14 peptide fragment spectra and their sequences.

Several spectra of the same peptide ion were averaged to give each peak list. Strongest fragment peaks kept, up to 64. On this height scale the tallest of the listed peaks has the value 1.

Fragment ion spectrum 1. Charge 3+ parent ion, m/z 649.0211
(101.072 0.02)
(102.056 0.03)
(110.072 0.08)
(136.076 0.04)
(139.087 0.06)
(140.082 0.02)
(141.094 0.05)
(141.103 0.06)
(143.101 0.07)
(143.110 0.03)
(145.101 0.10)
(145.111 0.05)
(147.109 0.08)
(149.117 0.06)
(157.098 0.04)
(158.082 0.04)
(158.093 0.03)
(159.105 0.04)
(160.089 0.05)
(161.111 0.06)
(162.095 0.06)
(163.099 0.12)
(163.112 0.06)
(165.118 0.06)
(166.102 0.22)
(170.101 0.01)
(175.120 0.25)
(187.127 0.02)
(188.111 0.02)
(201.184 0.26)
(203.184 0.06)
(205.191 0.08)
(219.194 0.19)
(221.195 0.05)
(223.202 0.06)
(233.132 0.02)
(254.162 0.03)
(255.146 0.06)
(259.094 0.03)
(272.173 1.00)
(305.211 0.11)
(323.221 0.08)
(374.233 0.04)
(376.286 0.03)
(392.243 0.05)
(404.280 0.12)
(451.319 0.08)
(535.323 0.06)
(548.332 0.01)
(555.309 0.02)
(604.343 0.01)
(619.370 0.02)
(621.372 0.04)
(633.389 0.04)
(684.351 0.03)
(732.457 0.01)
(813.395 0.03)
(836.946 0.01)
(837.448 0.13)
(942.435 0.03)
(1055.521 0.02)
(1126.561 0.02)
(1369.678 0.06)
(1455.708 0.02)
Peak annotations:
  175.120 y1
  272.173 y2
  392.243 b1
  555.309 b2
  684.351 b3
  813.395 b4
  942.435 b5
  1055.521 b6
  1126.561 b7
  837.448 b9++
  158.093 y1-NH3
  254.162 y2-H2O
  255.146 y2-NH3
  619.370 AK(+304.21)D internal
  732.457 LAK(+304.21)D internal
  102.056 immonium E
  136.076 immonium Y
  305.211 cleaved tag
Candidate peptides: {"(+304.21)-SYEEELAK(+304.21)DPR": 0.99}
PTMs: an iTRAQ 8-plex tag on the N-terminus and an iTRAQ 8-plex tag on K8
Formula: C71[13C]14H137N21[15N]2O28
Monoisotopic mass: 1944.0414 Da

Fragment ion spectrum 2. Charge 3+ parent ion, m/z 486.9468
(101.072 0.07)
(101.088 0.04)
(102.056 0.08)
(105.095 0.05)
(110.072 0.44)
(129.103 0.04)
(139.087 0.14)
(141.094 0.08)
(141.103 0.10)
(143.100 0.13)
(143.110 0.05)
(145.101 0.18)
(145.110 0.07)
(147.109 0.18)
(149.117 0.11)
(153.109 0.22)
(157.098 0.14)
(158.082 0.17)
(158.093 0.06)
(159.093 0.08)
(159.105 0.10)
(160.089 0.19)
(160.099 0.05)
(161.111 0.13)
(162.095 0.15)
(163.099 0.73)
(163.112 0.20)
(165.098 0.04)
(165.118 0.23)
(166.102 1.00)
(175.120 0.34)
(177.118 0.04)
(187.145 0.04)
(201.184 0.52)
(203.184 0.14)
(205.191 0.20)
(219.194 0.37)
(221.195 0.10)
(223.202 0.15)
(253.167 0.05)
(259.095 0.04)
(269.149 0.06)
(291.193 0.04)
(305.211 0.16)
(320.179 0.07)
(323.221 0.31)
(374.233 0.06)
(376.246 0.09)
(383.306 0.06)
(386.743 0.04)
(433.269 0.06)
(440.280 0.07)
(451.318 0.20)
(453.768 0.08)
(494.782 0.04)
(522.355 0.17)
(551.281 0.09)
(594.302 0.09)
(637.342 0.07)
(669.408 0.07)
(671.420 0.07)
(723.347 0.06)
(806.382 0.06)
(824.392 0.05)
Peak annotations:
  451.318 y1
  522.355 y2
  433.269 y5++
  594.302 b3
  723.347 b4
  824.392 b5
  253.167 y2-NH3++
  806.382 b5-H2O
  102.056 immonium E
  305.211 cleaved tag
Candidate peptides: {"(+304.21)-SSDETIAK(+304.21)": 0.90}
PTMs: an iTRAQ 8-plex tag on the N-terminus and an iTRAQ 8-plex tag on K8
Formula: C48[13C]14H107N15[15N]2O22
Monoisotopic mass: 1457.8187 Da

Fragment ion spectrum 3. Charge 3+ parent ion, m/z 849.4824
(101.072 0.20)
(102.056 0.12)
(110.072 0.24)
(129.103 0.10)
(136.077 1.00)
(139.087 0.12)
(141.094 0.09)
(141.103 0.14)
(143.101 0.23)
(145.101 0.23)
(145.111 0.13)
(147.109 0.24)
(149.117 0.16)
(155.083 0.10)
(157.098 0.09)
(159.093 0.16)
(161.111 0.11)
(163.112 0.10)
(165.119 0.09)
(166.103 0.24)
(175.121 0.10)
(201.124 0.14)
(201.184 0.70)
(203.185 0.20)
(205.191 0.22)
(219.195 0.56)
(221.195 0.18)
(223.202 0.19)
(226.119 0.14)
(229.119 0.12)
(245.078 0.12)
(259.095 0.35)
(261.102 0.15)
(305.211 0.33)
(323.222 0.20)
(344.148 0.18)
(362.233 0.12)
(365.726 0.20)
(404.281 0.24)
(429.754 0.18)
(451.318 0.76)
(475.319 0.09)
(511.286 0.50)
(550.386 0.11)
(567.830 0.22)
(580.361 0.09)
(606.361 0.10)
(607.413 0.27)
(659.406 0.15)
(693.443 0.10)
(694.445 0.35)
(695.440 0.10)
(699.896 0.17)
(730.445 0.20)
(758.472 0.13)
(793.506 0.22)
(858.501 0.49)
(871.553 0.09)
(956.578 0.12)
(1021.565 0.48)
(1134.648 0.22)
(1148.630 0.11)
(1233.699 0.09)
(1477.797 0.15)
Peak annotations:
  451.318 y1
  550.386 y2
  607.413 y3
  694.445 y4
  793.506 y5
  956.578 y6
  659.406 b4
  730.445 b5
  858.501 b6
  1021.565 b7
  1134.648 b8
  1233.699 b9
  1477.797 b11
  344.148 VED internal
  101.072 immonium Q
  102.056 immonium E
  136.077 immonium Y
  305.211 cleaved tag
  695.440 y4 M+1
Candidate peptides: {"(+304.21)-SGPLAQYIVEDIYVSGVK(+304.21)": 0.99}
PTMs: an iTRAQ 8-plex tag on the N-terminus and an iTRAQ 8-plex tag on K18
Formula: C103[13C]14H188N26[15N]2O34
Monoisotopic mass: 2545.4253 Da

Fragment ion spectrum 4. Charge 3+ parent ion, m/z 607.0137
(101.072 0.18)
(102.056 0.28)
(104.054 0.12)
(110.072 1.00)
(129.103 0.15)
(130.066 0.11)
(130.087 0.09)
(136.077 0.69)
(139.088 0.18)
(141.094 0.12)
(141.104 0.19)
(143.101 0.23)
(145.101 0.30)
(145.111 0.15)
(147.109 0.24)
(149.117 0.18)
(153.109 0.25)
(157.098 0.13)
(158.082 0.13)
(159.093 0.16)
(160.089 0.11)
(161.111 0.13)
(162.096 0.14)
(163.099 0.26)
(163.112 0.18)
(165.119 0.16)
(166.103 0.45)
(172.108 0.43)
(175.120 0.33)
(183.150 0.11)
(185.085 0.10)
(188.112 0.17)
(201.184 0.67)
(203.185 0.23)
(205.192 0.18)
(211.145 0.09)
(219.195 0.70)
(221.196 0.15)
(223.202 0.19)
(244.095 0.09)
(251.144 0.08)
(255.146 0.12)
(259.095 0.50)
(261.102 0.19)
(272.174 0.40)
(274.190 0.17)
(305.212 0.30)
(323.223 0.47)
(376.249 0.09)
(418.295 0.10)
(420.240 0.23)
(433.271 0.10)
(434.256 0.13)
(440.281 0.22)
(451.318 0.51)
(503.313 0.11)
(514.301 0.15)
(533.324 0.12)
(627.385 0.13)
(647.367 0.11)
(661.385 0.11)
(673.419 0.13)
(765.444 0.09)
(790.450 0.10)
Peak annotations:
  175.120 y1
  272.174 y2
  514.301 y4
  627.385 y5
  790.450 y6
  503.313 b2
  673.419 b4
  255.146 y2-NH3
  102.056 immonium E
  136.077 immonium Y
  305.212 cleaved tag
Candidate peptides: {"(+304.21)-PTIGLNEYLIEPR": 0.90}
PTMs: an iTRAQ 8-plex tag on the N-terminus
Formula: C76[13C]7H135N20[15N]O24
Monoisotopic mass: 1818.0194 Da

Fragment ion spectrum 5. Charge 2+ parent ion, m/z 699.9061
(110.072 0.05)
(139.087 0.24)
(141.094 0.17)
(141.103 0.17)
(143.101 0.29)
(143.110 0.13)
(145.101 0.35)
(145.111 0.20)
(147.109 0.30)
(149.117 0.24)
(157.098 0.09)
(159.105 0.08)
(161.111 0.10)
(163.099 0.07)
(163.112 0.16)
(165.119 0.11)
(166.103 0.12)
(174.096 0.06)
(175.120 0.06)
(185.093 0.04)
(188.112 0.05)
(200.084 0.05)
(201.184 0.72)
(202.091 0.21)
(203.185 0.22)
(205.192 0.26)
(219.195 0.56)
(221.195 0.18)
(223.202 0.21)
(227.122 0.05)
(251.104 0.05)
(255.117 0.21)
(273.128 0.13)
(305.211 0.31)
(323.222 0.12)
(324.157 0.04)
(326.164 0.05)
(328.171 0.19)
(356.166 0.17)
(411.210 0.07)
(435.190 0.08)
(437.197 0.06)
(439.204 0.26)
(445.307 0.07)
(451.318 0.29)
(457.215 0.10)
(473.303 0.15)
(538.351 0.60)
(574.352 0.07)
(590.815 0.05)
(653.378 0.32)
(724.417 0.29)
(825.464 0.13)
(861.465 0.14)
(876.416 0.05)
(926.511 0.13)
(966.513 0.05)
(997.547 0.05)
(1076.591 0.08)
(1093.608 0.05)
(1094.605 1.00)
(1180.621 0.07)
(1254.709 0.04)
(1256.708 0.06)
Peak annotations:
  451.318 y1
  538.351 y2
  653.378 y3
  724.417 y4
  825.464 y5
  926.511 y6
  997.547 y7
  473.303 b2
  574.352 b3
  861.465 b6
  445.307 a2
  305.211 cleaved tag
Candidate peptides: {"(+304.21)-PATTADSK(+304.21)": 0.99}
PTMs: an iTRAQ 8-plex tag on the N-terminus and an iTRAQ 8-plex tag on K8
Formula: C46[13C]14H103N15[15N]2O20
Monoisotopic mass: 1397.7976 Da

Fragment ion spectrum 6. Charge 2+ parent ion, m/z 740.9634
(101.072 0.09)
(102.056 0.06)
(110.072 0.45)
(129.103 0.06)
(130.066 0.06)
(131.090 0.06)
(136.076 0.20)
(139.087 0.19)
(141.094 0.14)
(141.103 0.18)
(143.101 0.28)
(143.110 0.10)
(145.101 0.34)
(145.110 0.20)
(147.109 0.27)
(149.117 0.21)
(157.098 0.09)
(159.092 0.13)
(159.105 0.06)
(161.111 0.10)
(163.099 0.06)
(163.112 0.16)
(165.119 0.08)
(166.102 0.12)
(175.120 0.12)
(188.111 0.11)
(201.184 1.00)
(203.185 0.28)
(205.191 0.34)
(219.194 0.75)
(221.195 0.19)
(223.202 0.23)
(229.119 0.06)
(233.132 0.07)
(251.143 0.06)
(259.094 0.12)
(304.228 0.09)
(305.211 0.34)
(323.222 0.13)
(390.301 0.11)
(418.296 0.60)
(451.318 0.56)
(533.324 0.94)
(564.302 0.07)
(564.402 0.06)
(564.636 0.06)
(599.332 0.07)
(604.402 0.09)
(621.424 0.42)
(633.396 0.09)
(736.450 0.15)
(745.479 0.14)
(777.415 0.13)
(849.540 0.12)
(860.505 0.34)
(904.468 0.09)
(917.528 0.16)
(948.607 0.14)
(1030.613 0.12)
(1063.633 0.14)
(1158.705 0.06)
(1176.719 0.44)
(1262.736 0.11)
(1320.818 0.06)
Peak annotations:
  451.318 y1
  564.402 y2
  621.424 y3
  736.450 y4
  849.540 y5
  948.607 y6
  1063.633 y7
  418.296 b1
  533.324 b2
  745.479 b4
  860.505 b5
  917.528 b6
  1030.613 b7
  390.301 a1
  604.402 a3
  305.211 cleaved tag
Candidate peptides: {"(+304.21)-LDVLDGLK(+304.21)": 0.99}
PTMs: an iTRAQ 8-plex tag on the N-terminus and an iTRAQ 8-plex tag on K8
Formula: C53[13C]14H117N15[15N]2O19
Monoisotopic mass: 1479.9122 Da

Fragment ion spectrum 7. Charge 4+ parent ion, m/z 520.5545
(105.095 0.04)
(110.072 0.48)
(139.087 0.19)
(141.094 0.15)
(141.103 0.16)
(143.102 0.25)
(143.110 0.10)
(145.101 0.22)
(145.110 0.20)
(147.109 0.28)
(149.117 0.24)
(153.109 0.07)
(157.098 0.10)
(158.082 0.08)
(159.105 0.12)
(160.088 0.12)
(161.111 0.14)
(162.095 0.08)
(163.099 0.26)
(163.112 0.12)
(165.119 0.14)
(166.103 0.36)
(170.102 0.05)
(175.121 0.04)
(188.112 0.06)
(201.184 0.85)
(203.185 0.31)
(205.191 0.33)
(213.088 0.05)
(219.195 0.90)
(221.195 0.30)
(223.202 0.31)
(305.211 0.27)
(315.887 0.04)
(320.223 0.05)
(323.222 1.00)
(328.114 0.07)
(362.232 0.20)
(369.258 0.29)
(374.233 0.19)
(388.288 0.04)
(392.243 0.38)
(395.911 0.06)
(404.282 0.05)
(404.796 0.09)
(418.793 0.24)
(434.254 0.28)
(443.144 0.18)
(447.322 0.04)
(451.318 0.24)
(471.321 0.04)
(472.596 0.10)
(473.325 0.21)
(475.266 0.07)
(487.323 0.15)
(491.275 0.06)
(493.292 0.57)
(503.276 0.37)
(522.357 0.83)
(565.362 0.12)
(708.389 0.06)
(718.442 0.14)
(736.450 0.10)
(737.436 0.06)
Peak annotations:
  451.318 y1
  565.362 y2
  369.258 b1++
  418.793 b2++
  487.323 b3++
  395.911 b5+++
  434.254 b6+++
  708.389 b7++
  472.596 b7+++
  110.072 immonium H
  305.211 cleaved tag
Candidate peptides: {"(+304.21)-K(+304.21)VHPN(+0.98)DDVNK(+304.21)": 0.90}
PTMs: an iTRAQ 8-plex tag on the N-terminus, an iTRAQ 8-plex tag on K1, deamidation on N5 and an iTRAQ 8-plex tag on K10
Formula: C70[13C]21H151N24[15N]3O27
Monoisotopic mass: 2078.1888 Da

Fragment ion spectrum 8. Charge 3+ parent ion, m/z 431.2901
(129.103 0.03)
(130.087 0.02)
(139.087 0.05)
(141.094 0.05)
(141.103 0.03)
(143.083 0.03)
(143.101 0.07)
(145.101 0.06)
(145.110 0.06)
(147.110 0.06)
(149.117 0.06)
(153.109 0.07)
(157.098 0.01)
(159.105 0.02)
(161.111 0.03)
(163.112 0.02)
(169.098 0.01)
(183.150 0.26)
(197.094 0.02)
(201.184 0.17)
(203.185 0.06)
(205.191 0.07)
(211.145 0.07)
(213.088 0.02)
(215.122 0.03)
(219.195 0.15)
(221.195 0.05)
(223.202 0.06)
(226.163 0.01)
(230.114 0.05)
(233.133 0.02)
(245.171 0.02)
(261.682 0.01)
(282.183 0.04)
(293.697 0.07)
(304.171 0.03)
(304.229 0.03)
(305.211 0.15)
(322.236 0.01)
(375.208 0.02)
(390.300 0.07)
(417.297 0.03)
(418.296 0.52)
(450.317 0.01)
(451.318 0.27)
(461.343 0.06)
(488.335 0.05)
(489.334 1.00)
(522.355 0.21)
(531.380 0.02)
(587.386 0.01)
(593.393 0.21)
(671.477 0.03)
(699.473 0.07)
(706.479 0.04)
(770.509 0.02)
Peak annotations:
  451.318 y1
  226.163 y1++
  522.355 y2
  261.682 y2++
  593.393 y3
  706.479 y4
  418.296 b1
  489.334 b2
  699.473 b4
  770.509 b5
  390.300 a1
  461.343 a2
  671.477 a4
  141.103 AP-CO internal
  143.083 AA internal
  169.098 AP internal
  183.150 PI-CO internal
  211.145 PI internal
  282.183 API internal
  305.211 cleaved tag
Candidate peptides: {"(+304.21)-LAPIAAK(+304.21)": 0.99}
PTMs: an iTRAQ 8-plex tag on the N-terminus and an iTRAQ 8-plex tag on K7
Formula: C46[13C]14H106N14[15N]2O14
Monoisotopic mass: 1290.8485 Da

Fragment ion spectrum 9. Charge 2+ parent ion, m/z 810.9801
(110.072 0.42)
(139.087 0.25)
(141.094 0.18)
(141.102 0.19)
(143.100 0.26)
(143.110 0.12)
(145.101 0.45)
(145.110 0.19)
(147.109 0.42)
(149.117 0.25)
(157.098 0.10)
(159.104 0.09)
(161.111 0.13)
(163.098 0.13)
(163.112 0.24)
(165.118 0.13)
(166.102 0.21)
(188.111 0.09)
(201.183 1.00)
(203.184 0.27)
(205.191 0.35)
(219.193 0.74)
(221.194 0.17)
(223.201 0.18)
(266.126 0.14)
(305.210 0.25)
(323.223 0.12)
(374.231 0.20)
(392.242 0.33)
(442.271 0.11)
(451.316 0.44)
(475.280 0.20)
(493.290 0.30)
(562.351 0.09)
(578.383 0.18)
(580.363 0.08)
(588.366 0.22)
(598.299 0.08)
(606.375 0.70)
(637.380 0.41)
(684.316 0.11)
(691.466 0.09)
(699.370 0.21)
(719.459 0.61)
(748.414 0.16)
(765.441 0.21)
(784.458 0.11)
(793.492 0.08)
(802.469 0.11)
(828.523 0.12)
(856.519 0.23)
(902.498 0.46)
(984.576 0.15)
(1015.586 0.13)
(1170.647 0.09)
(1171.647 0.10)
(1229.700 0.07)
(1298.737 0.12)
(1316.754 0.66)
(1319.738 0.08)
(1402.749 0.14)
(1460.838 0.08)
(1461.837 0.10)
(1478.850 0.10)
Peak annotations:
  451.316 y1
  580.363 y2
  637.380 y3
  765.441 y4
  902.498 y5
  1015.586 y6
  1229.700 y8
  392.242 b1
  493.290 b2
  606.375 b3
  719.459 b4
  856.519 b5
  984.576 b6
  1170.647 b8
  562.351 y2-H2O
  748.414 y4-NH3
  475.280 b2-H2O
  588.366 b3-H2O
  578.383 a3
  691.466 a4
  828.523 a5
  802.469 prec-NH3++
  110.072 immonium H
  305.210 cleaved tag
  1171.647 b8 M+1
Candidate peptides: {"(+304.21)-STLIHQGEK(+304.21)": 0.99}
PTMs: an iTRAQ 8-plex tag on the N-terminus and an iTRAQ 8-plex tag on K9
Formula: C57[13C]14H121N19[15N]2O21
Monoisotopic mass: 1619.9456 Da

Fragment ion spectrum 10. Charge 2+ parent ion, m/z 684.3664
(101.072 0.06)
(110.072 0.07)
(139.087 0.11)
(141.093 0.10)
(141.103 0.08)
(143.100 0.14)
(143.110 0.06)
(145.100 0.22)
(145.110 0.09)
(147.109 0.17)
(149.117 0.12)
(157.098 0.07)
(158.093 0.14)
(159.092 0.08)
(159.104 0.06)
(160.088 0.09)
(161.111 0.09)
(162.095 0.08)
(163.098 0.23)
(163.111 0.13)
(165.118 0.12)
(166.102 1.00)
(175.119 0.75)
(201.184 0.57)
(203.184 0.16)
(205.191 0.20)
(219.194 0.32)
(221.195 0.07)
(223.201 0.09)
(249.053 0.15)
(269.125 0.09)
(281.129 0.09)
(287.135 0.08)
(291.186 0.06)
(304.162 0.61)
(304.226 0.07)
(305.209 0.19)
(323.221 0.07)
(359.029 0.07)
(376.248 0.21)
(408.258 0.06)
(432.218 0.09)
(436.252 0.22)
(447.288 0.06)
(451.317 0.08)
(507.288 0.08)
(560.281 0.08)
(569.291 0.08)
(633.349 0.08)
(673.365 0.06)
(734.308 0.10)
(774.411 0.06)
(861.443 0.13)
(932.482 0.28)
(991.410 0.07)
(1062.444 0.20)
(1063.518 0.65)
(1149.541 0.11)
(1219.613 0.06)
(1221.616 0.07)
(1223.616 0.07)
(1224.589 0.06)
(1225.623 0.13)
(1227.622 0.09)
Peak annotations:
  175.119 y1
  304.162 y2
  560.281 y5
  673.365 y6
  774.411 y7
  861.443 y8
  932.482 y9
  436.252 b1
  507.288 b2
  158.093 y1-NH3
  287.135 y2-NH3
  408.258 a1
  101.072 immonium Q
  305.209 cleaved tag
Candidate peptides: {"(+304.21)-MASTLAQGER": 0.98}
PTMs: an iTRAQ 8-plex tag on the N-terminus
Formula: C49[13C]7H98N17[15N]O19S
Monoisotopic mass: 1366.7182 Da

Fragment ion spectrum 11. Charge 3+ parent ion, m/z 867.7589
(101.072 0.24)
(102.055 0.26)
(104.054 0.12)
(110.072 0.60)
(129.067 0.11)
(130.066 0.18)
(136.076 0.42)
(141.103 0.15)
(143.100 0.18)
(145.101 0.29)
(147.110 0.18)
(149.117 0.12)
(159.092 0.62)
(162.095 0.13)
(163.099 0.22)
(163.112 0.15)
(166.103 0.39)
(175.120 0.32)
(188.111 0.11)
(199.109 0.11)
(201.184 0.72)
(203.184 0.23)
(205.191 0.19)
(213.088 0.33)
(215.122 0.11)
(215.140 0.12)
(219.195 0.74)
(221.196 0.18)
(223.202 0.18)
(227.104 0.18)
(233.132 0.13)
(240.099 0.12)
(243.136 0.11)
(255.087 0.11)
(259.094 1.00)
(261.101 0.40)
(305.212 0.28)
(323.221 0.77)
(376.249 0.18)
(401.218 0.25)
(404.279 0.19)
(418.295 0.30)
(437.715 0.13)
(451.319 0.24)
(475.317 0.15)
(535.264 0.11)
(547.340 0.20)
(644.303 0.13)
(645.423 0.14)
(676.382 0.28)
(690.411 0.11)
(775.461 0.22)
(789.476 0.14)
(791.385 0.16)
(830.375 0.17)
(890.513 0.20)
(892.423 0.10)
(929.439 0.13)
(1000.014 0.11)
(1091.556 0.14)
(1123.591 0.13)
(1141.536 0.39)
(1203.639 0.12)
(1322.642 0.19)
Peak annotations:
  175.120 y1
  401.218 y3
  644.303 y5
  830.375 y6
  929.439 y7
  1141.536 y9
  418.295 b1
  547.340 b2
  676.382 b3
  775.461 b4
  1203.639 b8
  101.072 immonium Q
  102.055 immonium E
  159.092 immonium W
  305.212 cleaved tag
Candidate peptides: {"(+304.21)-LEEVN(+0.98)AELEQPDVWNEPER": 0.99}
PTMs: an iTRAQ 8-plex tag on the N-terminus and deamidation on N5
Formula: C106[13C]7H173N28[15N]O41
Monoisotopic mass: 2600.2549 Da

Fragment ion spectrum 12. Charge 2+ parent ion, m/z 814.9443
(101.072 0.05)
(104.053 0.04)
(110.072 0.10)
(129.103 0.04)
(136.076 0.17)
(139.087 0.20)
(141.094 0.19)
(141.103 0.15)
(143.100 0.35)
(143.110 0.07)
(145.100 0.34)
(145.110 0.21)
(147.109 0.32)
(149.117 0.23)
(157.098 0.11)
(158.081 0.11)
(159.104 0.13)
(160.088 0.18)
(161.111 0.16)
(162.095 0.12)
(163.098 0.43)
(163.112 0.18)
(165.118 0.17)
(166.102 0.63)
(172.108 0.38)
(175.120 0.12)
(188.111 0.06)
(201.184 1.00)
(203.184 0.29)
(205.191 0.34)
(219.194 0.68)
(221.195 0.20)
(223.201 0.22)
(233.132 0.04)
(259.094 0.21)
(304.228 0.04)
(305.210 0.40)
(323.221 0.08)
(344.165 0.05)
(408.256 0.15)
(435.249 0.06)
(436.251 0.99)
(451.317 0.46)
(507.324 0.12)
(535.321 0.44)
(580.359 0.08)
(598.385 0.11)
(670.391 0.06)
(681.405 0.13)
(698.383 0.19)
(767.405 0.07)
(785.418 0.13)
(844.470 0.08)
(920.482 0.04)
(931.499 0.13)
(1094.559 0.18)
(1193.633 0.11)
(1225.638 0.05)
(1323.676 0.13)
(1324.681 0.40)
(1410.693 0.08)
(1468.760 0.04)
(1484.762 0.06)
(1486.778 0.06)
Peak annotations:
  451.317 y1
  580.359 y2
  681.405 y3
  844.470 y4
  931.499 y5
  1094.559 y6
  1193.633 y7
  436.251 b1
  535.321 b2
  698.383 b3
  785.418 b4
  767.405 b4-H2O
  408.256 a1
  507.324 a2
  670.391 a3
  104.053 immonium M
  136.076 immonium Y
  305.210 cleaved tag
Candidate peptides: {"(+304.21)-MVYSYTEK(+304.21)": 0.99}
PTMs: an iTRAQ 8-plex tag on the N-terminus and an iTRAQ 8-plex tag on K8
Formula: C60[13C]14H117N15[15N]2O21S
Monoisotopic mass: 1627.8741 Da

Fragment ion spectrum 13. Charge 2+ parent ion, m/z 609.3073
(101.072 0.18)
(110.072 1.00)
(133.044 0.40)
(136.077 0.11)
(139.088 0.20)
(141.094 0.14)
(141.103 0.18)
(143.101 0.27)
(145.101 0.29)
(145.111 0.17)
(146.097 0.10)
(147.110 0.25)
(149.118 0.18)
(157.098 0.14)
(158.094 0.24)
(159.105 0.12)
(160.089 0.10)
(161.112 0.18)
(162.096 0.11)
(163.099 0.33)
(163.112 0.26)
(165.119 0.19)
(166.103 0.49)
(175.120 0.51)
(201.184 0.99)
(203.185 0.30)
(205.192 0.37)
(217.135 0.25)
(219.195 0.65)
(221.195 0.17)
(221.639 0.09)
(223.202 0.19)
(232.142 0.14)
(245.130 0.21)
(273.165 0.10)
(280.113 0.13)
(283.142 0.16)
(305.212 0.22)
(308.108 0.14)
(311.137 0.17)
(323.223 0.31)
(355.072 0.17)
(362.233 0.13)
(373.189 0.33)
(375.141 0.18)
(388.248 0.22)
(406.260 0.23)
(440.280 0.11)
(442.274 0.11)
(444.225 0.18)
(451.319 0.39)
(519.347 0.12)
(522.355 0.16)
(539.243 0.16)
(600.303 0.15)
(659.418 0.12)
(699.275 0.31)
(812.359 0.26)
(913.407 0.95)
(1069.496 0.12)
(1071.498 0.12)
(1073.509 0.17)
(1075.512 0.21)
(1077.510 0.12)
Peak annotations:
  175.120 y1
  232.142 y2
  539.243 y4
  699.275 y5
  812.359 y6
  406.260 b1
  519.347 b2
  158.094 y1-NH3
  600.303 prec-H2O++
  133.044 immonium C(cam)
  305.212 cleaved tag
Candidate peptides: {"(+304.21)-TIC(+57.02)FC(+57.02)GR": 0.90}
PTMs: an iTRAQ 8-plex tag on the N-terminus, carbamidomethylation on C3 and carbamidomethylation on C5
Formula: C44[13C]7H84N15[15N]O14S2
Monoisotopic mass: 1216.6000 Da

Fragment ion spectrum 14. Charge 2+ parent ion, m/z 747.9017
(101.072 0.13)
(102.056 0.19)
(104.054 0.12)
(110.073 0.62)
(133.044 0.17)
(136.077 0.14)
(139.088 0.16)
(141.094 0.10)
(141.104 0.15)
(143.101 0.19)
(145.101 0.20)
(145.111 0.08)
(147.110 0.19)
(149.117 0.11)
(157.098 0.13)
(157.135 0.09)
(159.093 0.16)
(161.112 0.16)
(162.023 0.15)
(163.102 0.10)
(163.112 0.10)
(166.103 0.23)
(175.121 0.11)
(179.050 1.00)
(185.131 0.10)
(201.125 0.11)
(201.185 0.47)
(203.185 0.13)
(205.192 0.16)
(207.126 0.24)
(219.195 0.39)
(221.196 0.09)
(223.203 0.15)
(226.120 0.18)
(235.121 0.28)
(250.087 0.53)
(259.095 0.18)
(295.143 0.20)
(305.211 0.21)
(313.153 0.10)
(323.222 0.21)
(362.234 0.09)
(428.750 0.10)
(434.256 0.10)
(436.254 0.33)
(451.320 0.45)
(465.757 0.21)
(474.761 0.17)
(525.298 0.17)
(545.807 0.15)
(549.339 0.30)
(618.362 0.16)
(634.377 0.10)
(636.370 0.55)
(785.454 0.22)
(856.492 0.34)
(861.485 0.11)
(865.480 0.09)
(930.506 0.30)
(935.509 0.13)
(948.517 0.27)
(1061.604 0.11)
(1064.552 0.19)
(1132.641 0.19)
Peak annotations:
  179.050 y1
  250.087 y2
  436.254 b1
  549.339 b2
  636.370 b3
  861.485 b5
  948.517 b6
  1061.604 b7
  1132.641 b8
  618.362 b3-H2O
  930.506 b6-H2O
  295.143 SPQ-H2O internal
  313.153 SPQ internal
  101.072 immonium Q
  104.054 immonium M
  133.044 immonium C(cam)
  305.211 cleaved tag
Candidate peptides: {"(+304.21)-MISPQSIAIAC(+57.02)": 0.99}
PTMs: an iTRAQ 8-plex tag on the N-terminus and carbamidomethylation on C11
Formula: C57[13C]7H111N16[15N]O19S2
Monoisotopic mass: 1493.7889 Da

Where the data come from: The biological source of the sample is Escherichia coli. The fragmentation method was HCD.